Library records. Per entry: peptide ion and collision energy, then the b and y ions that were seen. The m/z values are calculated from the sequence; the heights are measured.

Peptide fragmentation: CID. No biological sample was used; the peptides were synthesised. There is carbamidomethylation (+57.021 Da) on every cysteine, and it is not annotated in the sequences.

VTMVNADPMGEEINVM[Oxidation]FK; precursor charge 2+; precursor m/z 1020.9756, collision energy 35
BEGIN PEAKS
294.181 (9) [y2]
332.164 (16) [b3]
431.232 (61) [b4]
441.217 (171) [y3]
540.285 (68) [y4]
541.763 (3) [y9++]
545.275 (46) [b5]
607.283 (4) [y10++]
616.312 (74) [b6]
654.328 (158) [y5]
713.323 (65) [y12++]
731.339 (253) [b7]
748.842 (11) [y13++]
767.412 (114) [y6]
805.863 (46) [y14++]
828.392 (15) [b8]
855.397 (98) [y15++]
896.455 (155) [y7]
920.918 (91) [y16++]
959.432 (160) [b9]
971.441 (22) [y17++]
1016.454 (1) [b10]
1025.497 (2) [y8]
1082.519 (192) [y9]
1145.497 (94) [b11]
1213.559 (35) [y10]
1274.539 (56) [b12]
1310.612 (1000) [y11]
1387.623 (106) [b13]
1425.639 (311) [y12]
1496.676 (127) [y13]
1501.666 (41) [b14]
1600.734 (172) [b15]
1610.719 (180) [y14]
1709.787 (7) [y15]
1747.770 (29) [b16]
1840.828 (2) [y16]
1894.838 (19) [b17]
1941.875 (2) [y17]
END PEAKS

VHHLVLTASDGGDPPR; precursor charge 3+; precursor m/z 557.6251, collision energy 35
BEGIN PEAKS
175.119 (8) [y1]
185.116 (18) [y3++]
237.135 (29) [b2]
242.629 (3) [y4++]
244.142 (8) [b4++]
271.140 (3) [y5++]
272.172 (39) [y2]
293.677 (9) [b5++]
299.651 (10) [y6++]
350.219 (42) [b6++]
357.164 (26) [y7++]
369.224 (783) [y3]
374.194 (10) [b3]
400.680 (136) [y8++]
400.742 (136) [b7++]
436.199 (529) [y9++]
436.261 (529) [b8++]
479.777 (241) [b9++]
484.251 (118) [y4]
486.723 (91) [y10++]
487.278 (30) [b4]
537.291 (662) [b10++]
541.273 (192) [y5]
543.265 (82) [y11++]
565.801 (45) [b11++]
586.346 (154) [b5]
592.799 (7) [y12++]
594.312 (231) [b12++]
598.294 (411) [y6]
649.341 (7) [y13++]
651.826 (1000) [b13++]
699.430 (138) [b6]
700.352 (77) [b14++]
713.321 (158) [y7]
717.870 (31) [y14++]
748.878 (17) [b15++]
786.400 (8) [y15++]
800.353 (259) [y8]
800.478 (259) [b7]
871.390 (95) [y9]
871.515 (95) [b8]
958.547 (23) [b9]
972.438 (17) [y10]
1073.574 (11) [b10]
1085.522 (3) [y11]
1130.595 (3) [b11]
1302.644 (9) [b13]
END PEAKS

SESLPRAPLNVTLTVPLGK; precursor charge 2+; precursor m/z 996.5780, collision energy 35
BEGIN PEAKS
304.114 (7) [b3]
317.218 (12) [y3]
414.271 (506) [y4]
417.198 (7) [b4]
464.297 (4) [y9++]
476.267 (2) [b9++]
513.340 (54) [y5]
514.251 (15) [b5]
521.319 (7) [y10++]
533.288 (9) [b10++]
582.822 (29) [b11++]
614.387 (57) [y6]
626.387 (4) [y12++]
633.346 (48) [b12++]
670.352 (31) [b6]
689.888 (26) [b13++]
727.471 (38) [y7]
739.956 (9) [y14++]
741.389 (46) [b7]
788.483 (99) [y15++]
789.946 (23) [b15++]
828.519 (55) [y8]
838.442 (12) [b8]
838.473 (12) [b16++]
845.025 (23) [y16++]
895.015 (23) [b17++]
923.525 (38) [b18++]
927.587 (32) [y9]
951.526 (64) [b9]
1041.630 (17) [y10]
1065.569 (37) [b10]
1154.714 (11) [y11]
1164.637 (146) [b11]
1251.767 (28) [y12]
1265.685 (64) [b12]
1322.804 (26) [y13]
1378.769 (135) [b13]
1478.905 (8) [y14]
1479.817 (116) [b14]
1575.958 (26) [y15]
1578.885 (1000) [b15]
1689.042 (1) [y16]
1776.074 (1) [y17]
1789.022 (38) [b17]
1846.043 (15) [b18]
END PEAKS

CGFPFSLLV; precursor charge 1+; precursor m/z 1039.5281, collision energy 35
BEGIN PEAKS
344.254 (3) [y3]
365.128 (29) [b3]
431.286 (6) [y4]
462.181 (12) [b4]
578.355 (7) [y5]
609.249 (92) [b5]
675.408 (435) [y6]
696.281 (80) [b6]
809.365 (453) [b7]
822.476 (71) [y7]
879.497 (2) [y8]
922.449 (1000) [b8]
END PEAKS

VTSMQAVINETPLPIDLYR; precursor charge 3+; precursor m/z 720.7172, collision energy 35
BEGIN PEAKS
226.137 (6) [y3++]
288.155 (50) [b3]
338.182 (96) [y2]
340.192 (43) [y5++]
388.719 (147) [y6++]
419.196 (23) [b4]
445.261 (33) [y7++]
451.266 (21) [y3]
493.787 (542) [y8++]
544.311 (214) [y9++]
547.254 (171) [b5]
566.293 (96) [y4]
608.832 (94) [y10++]
618.292 (147) [b6]
679.377 (163) [y5]
771.930 (116) [y13++]
776.430 (617) [y6]
807.448 (156) [y14++]
830.444 (369) [b8]
889.514 (98) [y7]
944.487 (82) [b9]
980.514 (82) [y17++]
986.567 (1000) [y8]
1031.038 (38) [y18++]
1073.530 (125) [b10]
1087.615 (85) [y9]
1174.577 (220) [b11]
1330.700 (10) [y11]
1384.714 (78) [b13]
END PEAKS

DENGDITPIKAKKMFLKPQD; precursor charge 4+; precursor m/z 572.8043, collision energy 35
BEGIN PEAKS
245.077 (125) [b2]
262.103 (3) [y2]
300.671 (1) [y5++]
336.185 (2) [y8+++]
359.120 (32) [b3]
359.156 (32) [y3]
374.205 (3) [y6++]
416.141 (12) [b4]
428.226 (1) [b12+++]
439.726 (5) [y7++]
445.260 (4) [y11+++]
482.955 (2) [y12+++]
487.251 (13) [y4]
503.773 (21) [y8++]
514.605 (11) [b14+++]
531.168 (26) [b5]
563.627 (1) [b15+++]
567.821 (1) [y9++]
577.788 (2) [b11++]
600.335 (15) [y5]
601.322 (11) [b16+++]
625.025 (73) [y16+++]
641.836 (7) [b12++]
682.047 (1000) [y18+++]
705.883 (6) [b13++]
725.061 (13) [y19+++]
745.300 (10) [b7]
747.404 (20) [y6]
771.403 (4) [b14++]
772.455 (46) [y13++]
822.979 (37) [y14++]
842.353 (1) [b8]
878.444 (24) [y7]
879.521 (30) [y15++]
901.479 (2) [b16++]
937.034 (7) [y16++]
955.437 (1) [b9]
965.527 (2) [b17++]
965.545 (2) [y17++]
1006.539 (3) [y8]
1022.567 (2) [y18++]
1083.532 (1) [b10]
1134.634 (1) [y9]
1154.569 (1) [b11]
1205.671 (1) [y10]
1282.664 (1) [b12]
1333.766 (1) [y11]
END PEAKS

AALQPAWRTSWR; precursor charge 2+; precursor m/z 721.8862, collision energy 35
BEGIN PEAKS
256.166 (315) [b3]
361.198 (200) [y2]
384.224 (177) [b4]
446.233 (59) [y6++]
448.230 (246) [y3]
481.277 (49) [b5]
498.275 (29) [b9++]
530.278 (1000) [y8++]
541.791 (38) [b10++]
549.278 (769) [y4]
552.314 (95) [b6]
594.307 (293) [y9++]
650.849 (666) [y10++]
686.368 (285) [y11++]
705.379 (222) [y5]
738.393 (82) [b7]
891.458 (116) [y6]
894.494 (393) [b8]
962.495 (163) [y7]
995.542 (154) [b9]
1059.548 (878) [y8]
1082.574 (263) [b10]
1187.607 (50) [y9]
1268.653 (1000) [b11]
1300.691 (12) [y10]
END PEAKS

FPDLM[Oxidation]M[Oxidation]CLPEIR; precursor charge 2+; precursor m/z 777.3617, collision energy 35
BEGIN PEAKS
245.128 (15) [b2]
288.203 (268) [y2]
360.155 (92) [b3]
394.210 (2) [y6++]
417.246 (31) [y3]
467.728 (7) [y7++]
473.239 (105) [b4]
514.298 (1000) [y4]
541.246 (47) [y8++]
597.788 (42) [y9++]
620.275 (98) [b5]
627.382 (141) [y5]
655.301 (33) [y10++]
703.827 (410) [y11++]
767.310 (25) [b6]
787.413 (153) [y6]
927.341 (49) [b7]
934.448 (223) [y7]
1040.425 (364) [b8]
1081.484 (203) [y8]
1137.478 (13) [b9]
1194.568 (81) [y9]
1266.520 (257) [b10]
1309.595 (131) [y10]
1379.604 (87) [b11]
1406.648 (10) [y11]
END PEAKS

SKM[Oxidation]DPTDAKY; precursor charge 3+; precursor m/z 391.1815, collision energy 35
BEGIN PEAKS
182.081 (207) [y1]
182.088 (207) [b3++]
191.110 (18) [y3++]
216.134 (92) [b2]
239.602 (242) [b4++]
248.624 (85) [y4++]
288.128 (109) [b5++]
299.148 (52) [y5++]
310.176 (141) [y2]
338.652 (1000) [b6++]
347.674 (641) [y6++]
363.170 (76) [b3]
381.213 (432) [y3]
396.166 (22) [b7++]
405.187 (53) [y7++]
431.684 (57) [b8++]
478.197 (498) [b4]
495.732 (338) [b9++]
496.240 (989) [y4]
542.753 (53) [y9++]
575.249 (21) [b5]
597.288 (107) [y5]
676.297 (39) [b6]
694.341 (74) [y6]
862.361 (17) [b8]
END PEAKS

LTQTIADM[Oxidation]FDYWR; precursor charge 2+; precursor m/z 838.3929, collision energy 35
BEGIN PEAKS
343.198 (26) [b3]
361.198 (81) [y2]
444.245 (54) [b4]
467.200 (2) [y6++]
524.262 (143) [y3]
557.329 (125) [b5]
560.232 (11) [y8++]
616.774 (2) [y9++]
628.366 (63) [b6]
639.289 (92) [y4]
667.298 (4) [y10++]
731.327 (141) [y11++]
743.393 (104) [b7]
781.851 (38) [y12++]
786.357 (91) [y5]
890.429 (18) [b8]
933.392 (105) [y6]
1037.497 (26) [b9]
1048.419 (323) [y7]
1119.456 (1000) [y8]
1152.524 (77) [b10]
1232.541 (128) [y9]
1315.588 (46) [b11]
1333.588 (134) [y10]
1461.647 (9) [y11]
1501.667 (50) [b12]
END PEAKS

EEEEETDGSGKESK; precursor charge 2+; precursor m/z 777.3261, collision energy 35
BEGIN PEAKS
234.145 (118) [y2]
259.092 (243) [b2]
363.187 (63) [y3]
388.135 (60) [b3]
404.196 (117) [y8++]
548.304 (124) [y5]
635.336 (49) [y6]
646.220 (93) [b5]
648.284 (412) [y12++]
692.357 (1000) [y7]
807.384 (470) [y8]
862.295 (381) [b7]
908.432 (465) [y9]
1006.348 (156) [b9]
1037.475 (363) [y10]
1166.517 (60) [y11]
1320.507 (510) [b12]
1407.539 (295) [b13]
END PEAKS

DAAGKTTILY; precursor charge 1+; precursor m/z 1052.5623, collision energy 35
BEGIN PEAKS
295.165 (1) [y2]
315.130 (10) [b4]
408.249 (9) [y3]
443.225 (80) [b5]
509.297 (8) [y4]
544.273 (125) [b6]
610.345 (16) [y5]
645.320 (88) [b7]
738.440 (44) [y6]
758.404 (750) [b8]
795.461 (68) [y7]
866.498 (55) [y8]
871.488 (1000) [b9]
937.535 (216) [y9]
END PEAKS

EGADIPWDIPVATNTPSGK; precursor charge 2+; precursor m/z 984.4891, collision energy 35
BEGIN PEAKS
373.135 (19) [b4]
388.219 (32) [y4]
486.219 (143) [b5]
486.261 (143) [y10++]
489.267 (13) [y5]
583.272 (10) [b6]
600.317 (3) [y12++]
603.310 (15) [y6]
693.357 (3) [y13++]
704.357 (56) [y7]
741.883 (212) [y14++]
769.352 (20) [b7]
775.394 (72) [y8]
798.425 (64) [y15++]
874.463 (18) [y9]
884.378 (72) [b8]
891.457 (11) [y17++]
971.516 (541) [y10]
997.463 (80) [b9]
1084.600 (123) [y11]
1094.515 (4) [b10]
1193.584 (34) [b11]
1199.627 (82) [y12]
1264.621 (30) [b12]
1365.668 (10) [b13]
1385.706 (37) [y13]
1479.711 (12) [b14]
1482.759 (1000) [y14]
1580.759 (37) [b15]
1595.843 (12) [y15]
1677.812 (2) [b16]
1710.870 (2) [y16]
1764.844 (2) [b17]
1821.865 (4) [b18]
1838.928 (1) [y18]
END PEAKS

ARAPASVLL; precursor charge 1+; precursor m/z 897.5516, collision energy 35
BEGIN PEAKS
299.183 (186) [b3]
344.254 (16) [y3]
396.235 (37) [b4]
431.286 (28) [y4]
467.272 (73) [b5]
502.324 (13) [y5]
554.305 (144) [b6]
599.376 (267) [y6]
653.373 (333) [b7]
670.413 (254) [y7]
766.457 (1000) [b8]
826.515 (79) [y8]
END PEAKS